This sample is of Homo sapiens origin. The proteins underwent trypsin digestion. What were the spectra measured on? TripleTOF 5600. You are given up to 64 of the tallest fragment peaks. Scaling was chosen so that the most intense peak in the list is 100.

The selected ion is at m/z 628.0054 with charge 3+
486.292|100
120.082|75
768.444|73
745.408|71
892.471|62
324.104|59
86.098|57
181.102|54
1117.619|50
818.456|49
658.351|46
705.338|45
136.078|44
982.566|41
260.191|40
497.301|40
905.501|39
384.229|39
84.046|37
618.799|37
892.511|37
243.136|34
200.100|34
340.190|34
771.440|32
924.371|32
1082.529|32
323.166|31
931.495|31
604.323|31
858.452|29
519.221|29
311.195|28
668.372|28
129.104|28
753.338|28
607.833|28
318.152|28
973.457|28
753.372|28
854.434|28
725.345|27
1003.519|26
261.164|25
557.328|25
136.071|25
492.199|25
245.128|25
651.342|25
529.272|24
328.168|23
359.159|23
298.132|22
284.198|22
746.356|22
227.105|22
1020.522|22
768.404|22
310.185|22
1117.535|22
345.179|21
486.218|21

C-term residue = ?
It is lysine (K).

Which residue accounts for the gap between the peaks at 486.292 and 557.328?
The two peaks differ by 71.036; this matches alanine (A), residue mass 71.037.

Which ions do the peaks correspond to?
486.292 -> y4 | 557.328 -> y5 | 745.408 -> y7 | 892.471 -> y8 | 1020.522 -> y9 | 607.833 -> y11^2 | 604.323 -> y18^3 | 200.100 -> b3 | 384.229 -> b5 | 497.301 -> b6 | 668.372 -> b8 | 1003.519 -> y9-NH3 | 651.342 -> b8-NH3 | 86.098 -> immonium L/I | 120.082 -> immonium F

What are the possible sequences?
AAGALLNGPPQFSTAPEIK (99%)